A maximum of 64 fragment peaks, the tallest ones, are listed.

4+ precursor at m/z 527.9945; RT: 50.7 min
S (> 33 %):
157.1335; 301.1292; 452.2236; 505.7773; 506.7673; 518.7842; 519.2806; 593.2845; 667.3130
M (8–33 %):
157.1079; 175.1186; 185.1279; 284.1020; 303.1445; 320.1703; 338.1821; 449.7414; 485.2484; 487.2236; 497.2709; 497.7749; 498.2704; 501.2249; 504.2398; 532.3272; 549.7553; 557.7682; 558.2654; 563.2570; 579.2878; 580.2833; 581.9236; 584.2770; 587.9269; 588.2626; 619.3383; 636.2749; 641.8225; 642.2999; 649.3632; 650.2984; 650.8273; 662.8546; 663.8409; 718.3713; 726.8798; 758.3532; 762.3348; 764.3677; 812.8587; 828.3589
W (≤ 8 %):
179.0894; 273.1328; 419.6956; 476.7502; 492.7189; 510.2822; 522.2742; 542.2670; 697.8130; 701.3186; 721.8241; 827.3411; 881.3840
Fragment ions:
| m/z | ion |
|---|---|
| 157.1079 | y1-18 |
| 157.1335 | a2 |
| 175.1186 | y1 |
| 185.1279 | b2 |
| 320.1703 | y2-18 |
| 338.1821 | y2 |
| 452.2236 | y3 |
| 485.2484 | b4 |
| 563.2570 | y4-17 |
| 580.2833 | y4 |
| 584.2770 | b10-18(2+) |
| 587.9269 | y14(3+) |
| 588.2626 | y14(3+) isotope |
| 593.2845 | b10(2+) |
| 667.3130 | y5 |
| 697.8130 | y11(2+) |
| 721.8241 | b12(2+) |
| 762.3348 | y12(2+) |
| 812.8587 | y13(2+) |
| 827.3411 | y6 |
| 881.3840 | y14(2+) |
Peptide call: ALYHTEERGQPC[Carbamidomethyl]SQNYR 99%
Modified residues: carbamidomethylation on C12
Matched intensity: 40%
Bond coverage: 12 of 16
Termini: one end was not made by the enzyme
Stretches of unproven order: A1-L2, E7-Q10

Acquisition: The study covers Homo sapiens and Mus musculus. Digestion enzyme: trypsin. Measurements were performed with Q Exactive as the instrument.